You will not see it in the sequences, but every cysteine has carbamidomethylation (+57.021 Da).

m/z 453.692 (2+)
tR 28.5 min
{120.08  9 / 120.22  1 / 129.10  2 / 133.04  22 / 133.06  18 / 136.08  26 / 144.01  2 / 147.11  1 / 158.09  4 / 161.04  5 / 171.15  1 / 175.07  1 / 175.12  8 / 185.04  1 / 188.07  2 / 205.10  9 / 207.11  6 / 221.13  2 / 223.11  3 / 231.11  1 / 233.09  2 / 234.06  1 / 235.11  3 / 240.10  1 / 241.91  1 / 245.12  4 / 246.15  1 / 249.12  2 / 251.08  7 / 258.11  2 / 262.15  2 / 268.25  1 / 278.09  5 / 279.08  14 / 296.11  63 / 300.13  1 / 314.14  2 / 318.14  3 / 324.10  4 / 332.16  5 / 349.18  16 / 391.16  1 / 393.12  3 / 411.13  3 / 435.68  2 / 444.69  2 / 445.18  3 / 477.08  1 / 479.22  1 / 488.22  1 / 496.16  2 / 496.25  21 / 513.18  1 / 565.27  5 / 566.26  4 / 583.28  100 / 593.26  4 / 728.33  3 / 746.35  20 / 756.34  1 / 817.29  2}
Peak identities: {"y5": 583.28, "a2": 296.11, "immonium Y": 136.08, "a1": 133.04, "y4": 496.25, "y6": 746.35, "y3": 349.18, "immonium F": 120.08, "y1": 175.12, "internal SF-CO": 207.11, "y3-NH3": 332.16, "y5-H2O": 565.27, "b2": 324.10, "y2-NH3": 245.12, "y5-NH3": 566.26, "y1-NH3": 158.09, "b3": 411.13, "y6-H2O": 728.33, "internal SF": 235.11, "prec-NH3++": 445.18, "b3-H2O": 393.12, "prec-H2O++": 444.69, "y2": 262.15, "internal SS": 175.07, "y4-NH3": 479.22}
Call: CYSFSSR (prob. 0.99)
Mods: only the fixed ones; Chemical formula: C38H55N11O13S; Intensity explained: 76%; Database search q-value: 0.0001; Protein: Platelet glycoprotein VI (GP6, Q9HCN6); Neutral mass: 905.369 Da; Stretches of unproven order: none

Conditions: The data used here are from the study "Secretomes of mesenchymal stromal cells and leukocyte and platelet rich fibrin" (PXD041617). Sample species: Homo sapiens. Conditions of this sample: material: L-PRF conditioned medium; extract: conditioned medium, 3 kDa ultrafiltration. Digestion protease: trypsin. The instrument was LTQ Orbitrap Elite, and the fragmentation method was HCD.